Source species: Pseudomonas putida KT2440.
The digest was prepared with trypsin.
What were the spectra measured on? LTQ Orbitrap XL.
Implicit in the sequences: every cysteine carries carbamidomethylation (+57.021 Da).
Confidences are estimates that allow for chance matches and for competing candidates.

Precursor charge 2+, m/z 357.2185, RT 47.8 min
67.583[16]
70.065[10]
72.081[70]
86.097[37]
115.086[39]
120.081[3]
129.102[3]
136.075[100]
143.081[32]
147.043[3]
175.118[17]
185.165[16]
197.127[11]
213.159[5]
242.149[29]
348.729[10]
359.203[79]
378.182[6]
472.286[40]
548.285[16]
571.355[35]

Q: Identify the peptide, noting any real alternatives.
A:
1. AAVLPSR	highly likely

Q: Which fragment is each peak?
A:
- 359.203: y3
- 72.081: immonium V
- 472.286: y4
- 115.086: a2
- 86.097: immonium L/I
- 571.355: y5
- 143.081: b2
- 242.149: b3
- 175.118: y1
- 185.165: int. VL-CO
- 70.065: immonium P
- 213.159: int. VL

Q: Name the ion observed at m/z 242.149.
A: Assignment for m/z 242.149: b3, i.e. the first 3 residues (AAV), charge 1+.